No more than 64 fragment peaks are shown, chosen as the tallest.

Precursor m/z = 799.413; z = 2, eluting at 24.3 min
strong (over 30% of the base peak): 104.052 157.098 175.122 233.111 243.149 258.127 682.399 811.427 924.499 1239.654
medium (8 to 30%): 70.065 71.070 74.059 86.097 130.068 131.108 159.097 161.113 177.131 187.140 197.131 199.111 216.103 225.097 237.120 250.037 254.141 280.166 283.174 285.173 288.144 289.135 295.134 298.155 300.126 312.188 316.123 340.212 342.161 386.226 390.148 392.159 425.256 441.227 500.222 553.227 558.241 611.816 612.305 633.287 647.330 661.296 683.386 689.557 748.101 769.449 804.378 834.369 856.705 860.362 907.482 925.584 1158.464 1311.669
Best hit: GVMAWELESGLLHR [99%]
PTMs: none
Monoisotopic mass: 1596.8082 Da
Share of listed intensity explained: 37%
Backbone bonds with an ion: 9 of 13
Observed mass: 1596.811 Da
Residues whose order the peaks leave open: G1-V2, W5-E6, S9-L11
Fragment annotation:
175.12 y1+ +R
312.19 y2+ +H
425.26 y3+ +L
682.40 y6+ +SGL
811.43 y7+ +E
924.50 y8+ +L
1239.65 y10+ +WE
157.10 b2+ +GV
288.14 b3+ +M
907.48 y8-NH3+
611.82 y10-NH3++
647.33 y11-NH3++
86.10 immonium L/I
104.05 immonium M

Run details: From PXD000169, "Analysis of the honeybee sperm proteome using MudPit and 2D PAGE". The sample comes from Apis mellifera. Experimental condition: material: sperm; time: adult male, 2-3 weeks after emergence; method: MudPIT, strong cation exchange then C18, Agilent QTOF. Digestion protease: trypsin.